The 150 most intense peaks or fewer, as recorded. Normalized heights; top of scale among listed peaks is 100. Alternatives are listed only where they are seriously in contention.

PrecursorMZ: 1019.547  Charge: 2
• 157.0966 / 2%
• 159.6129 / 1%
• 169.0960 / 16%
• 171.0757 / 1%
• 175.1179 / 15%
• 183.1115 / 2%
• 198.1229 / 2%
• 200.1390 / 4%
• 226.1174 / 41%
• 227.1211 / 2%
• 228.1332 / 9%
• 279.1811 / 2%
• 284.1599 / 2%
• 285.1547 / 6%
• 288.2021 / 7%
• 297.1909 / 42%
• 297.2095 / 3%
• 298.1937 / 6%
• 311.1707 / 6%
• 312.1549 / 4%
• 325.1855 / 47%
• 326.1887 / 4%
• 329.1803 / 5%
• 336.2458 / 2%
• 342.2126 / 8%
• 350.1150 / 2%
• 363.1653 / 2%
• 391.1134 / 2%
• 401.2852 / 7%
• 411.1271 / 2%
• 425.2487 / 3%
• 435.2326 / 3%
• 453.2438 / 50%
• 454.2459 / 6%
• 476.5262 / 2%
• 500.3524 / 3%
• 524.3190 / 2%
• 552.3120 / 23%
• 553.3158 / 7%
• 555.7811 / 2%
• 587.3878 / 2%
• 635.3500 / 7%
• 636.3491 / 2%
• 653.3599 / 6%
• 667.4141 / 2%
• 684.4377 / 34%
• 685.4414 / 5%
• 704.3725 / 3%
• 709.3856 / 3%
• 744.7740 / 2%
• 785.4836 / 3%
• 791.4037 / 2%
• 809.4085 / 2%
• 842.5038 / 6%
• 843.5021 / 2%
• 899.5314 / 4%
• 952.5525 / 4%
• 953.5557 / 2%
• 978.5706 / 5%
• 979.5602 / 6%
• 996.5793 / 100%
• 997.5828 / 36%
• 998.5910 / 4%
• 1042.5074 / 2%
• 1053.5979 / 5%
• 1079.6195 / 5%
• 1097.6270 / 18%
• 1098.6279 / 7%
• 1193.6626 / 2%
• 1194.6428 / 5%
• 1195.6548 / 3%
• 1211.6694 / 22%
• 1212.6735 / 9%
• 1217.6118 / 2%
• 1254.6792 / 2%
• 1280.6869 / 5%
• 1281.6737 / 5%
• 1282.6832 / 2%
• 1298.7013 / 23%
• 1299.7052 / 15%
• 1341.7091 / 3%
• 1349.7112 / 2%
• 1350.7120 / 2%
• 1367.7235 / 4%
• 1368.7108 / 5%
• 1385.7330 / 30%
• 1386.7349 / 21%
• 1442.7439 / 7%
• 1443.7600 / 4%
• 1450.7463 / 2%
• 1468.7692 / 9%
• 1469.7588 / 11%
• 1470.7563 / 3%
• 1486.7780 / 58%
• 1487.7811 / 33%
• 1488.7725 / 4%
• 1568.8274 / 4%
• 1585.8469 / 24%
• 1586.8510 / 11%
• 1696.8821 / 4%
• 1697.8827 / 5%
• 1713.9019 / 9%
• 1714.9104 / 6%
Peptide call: [Delta:H(2)C(2)]-AAGVQVTSSNTPGGTPSVIIR
Confidence in the match: 90%
Mods: an acetaldehyde adduct on the N-terminus | Calculated monoisotopic mass: 2037.0855 Da | Matched intensity: 92% | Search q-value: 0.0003 | Source protein: SusC-like TonB-dependent receptor (Fjoh_3525, A5FE36) | Species: Flavobacterium johnsoniae
Peaks accounted for: int GV (157.0966), b2 (169.0960), y1 (175.1179), a3 (198.1229), int VQ-CO (200.1390), b3 (226.1174), b3 isotope (227.1211), int VQ (228.1332), int PSV (284.1599), int GVQ (285.1547), y2 (288.2021), a4 (297.1909), a4 isotope (298.1937), int QVT-H2O (311.1707), b4 (325.1855), b4 isotope (326.1887), int QVT (329.1803), y3 (401.2852), a5 (425.2487), b5-H2O (435.2326), b5 (453.2438), b5 isotope (454.2459), y4 (500.3524), a6 (524.3190), b6 (552.3120), b6 isotope (553.3158), y5 (587.3878), b7-H2O (635.3500), b7-H2O isotope (636.3491), b7 (653.3599), y6-NH3 (667.4141), y6 (684.4377), y6 isotope (685.4414), y7 (785.4836), b9-H2O (809.4085), y8 (842.5038), y8 isotope (843.5021), y9 (899.5314), y10-H2O (978.5706), y10-NH3 (979.5602), y10 (996.5793), y10 isotope (997.5828), y10 2nd isotope (998.5910), b11 (1042.5074), y11-H2O (1079.6195), y11 (1097.6270), y11 isotope (1098.6279), y12-H2O (1193.6626), y12-NH3 (1194.6428), y12-NH3 isotope (1195.6548), y12 (1211.6694), y12 isotope (1212.6735), y13-H2O (1280.6869), y13-NH3 (1281.6737), y13-NH3 isotope (1282.6832), y13 (1298.7013), y13 isotope (1299.7052), y14-H2O (1367.7235), y14-NH3 (1368.7108), y14 (1385.7330), y14 isotope (1386.7349), y15-H2O (1468.7692), y15-NH3 (1469.7588), y15-NH3 isotope (1470.7563), y15 (1486.7780), y15 isotope (1487.7811), y15 2nd isotope (1488.7725), y16-NH3 (1568.8274), y16 (1585.8469), y16 isotope (1586.8510), y17-NH3 (1696.8821), y17-NH3 isotope (1697.8827), y17 (1713.9019), y17 isotope (1714.9104)

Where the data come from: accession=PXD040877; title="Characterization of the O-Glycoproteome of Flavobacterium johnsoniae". The sample originates from Flavobacterium johnsoniae UW101. The sample: strain: UW101; extract: SDS-PAGE gel bands, trypsin digest. Peptides were produced with trypsin as the protease. The data come from Orbitrap Fusion Lumos.